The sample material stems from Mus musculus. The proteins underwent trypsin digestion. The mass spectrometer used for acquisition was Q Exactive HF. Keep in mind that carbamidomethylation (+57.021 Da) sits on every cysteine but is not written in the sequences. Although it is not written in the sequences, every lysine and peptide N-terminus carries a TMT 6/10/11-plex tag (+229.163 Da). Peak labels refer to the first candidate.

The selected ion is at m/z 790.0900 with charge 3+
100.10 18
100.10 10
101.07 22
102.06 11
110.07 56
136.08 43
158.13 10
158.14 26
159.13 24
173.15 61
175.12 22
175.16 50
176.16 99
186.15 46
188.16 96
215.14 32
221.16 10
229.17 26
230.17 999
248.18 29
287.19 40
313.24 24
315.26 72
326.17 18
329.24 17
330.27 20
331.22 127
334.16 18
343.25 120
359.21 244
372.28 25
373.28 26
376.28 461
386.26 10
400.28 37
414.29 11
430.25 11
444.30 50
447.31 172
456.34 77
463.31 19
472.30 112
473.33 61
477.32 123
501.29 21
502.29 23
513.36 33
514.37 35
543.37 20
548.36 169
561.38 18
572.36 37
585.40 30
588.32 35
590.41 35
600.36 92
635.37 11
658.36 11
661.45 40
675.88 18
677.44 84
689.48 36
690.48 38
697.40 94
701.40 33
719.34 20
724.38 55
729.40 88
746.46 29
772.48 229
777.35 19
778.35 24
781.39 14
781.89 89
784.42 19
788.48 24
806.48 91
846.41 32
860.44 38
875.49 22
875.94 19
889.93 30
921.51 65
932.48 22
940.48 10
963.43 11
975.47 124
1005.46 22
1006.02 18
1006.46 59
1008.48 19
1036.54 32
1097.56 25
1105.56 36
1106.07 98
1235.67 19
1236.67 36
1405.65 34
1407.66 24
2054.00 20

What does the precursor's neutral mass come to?
2367.248 Da, found by subtracting 1.00728 from the m/z and multiplying the difference by 3.

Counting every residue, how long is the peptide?
It has 14 residues.

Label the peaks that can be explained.
* 101.07 = immonium Q
* 102.06 = immonium E
* 230.17 = cleaved tag
* 287.19 = y3-17^2
* 331.22 = a1
* 359.21 = b1
* 376.28 = y1
* 444.30 = a2
* 472.30 = b2
* 477.32 = y2
* 572.36 = a3
* 588.32 = int(DKD)
* 590.41 = y3
* 600.36 = b3
* 677.44 = y4
* 697.40 = y8^2
* 701.40 = a4
* 724.38 = b8^2
* 729.40 = b4
* 781.89 = b9^2
* 784.42 = p-17^3
* 788.48 = y5-18
* 806.48 = y5
* 846.41 = b10^2
* 860.44 = b5
* 889.93 = b11^2
* 921.51 = y6
* 940.48 = y12-17^2
* 975.47 = b6
* 1036.54 = y7

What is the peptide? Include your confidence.
ELQEMDKDDESLTK
Probability: 0.99

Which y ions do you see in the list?
y1, y2, y3, y4, y5, y6, y7 and y8.

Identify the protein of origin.
Rho GDP-dissociation inhibitor 2 (Arhgdib, Q61599), residues 33 to 46.

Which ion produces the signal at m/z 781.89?
The peak at m/z 781.89 is b9^2: the first 9 residues (ELQEMDKDD), charge 2+.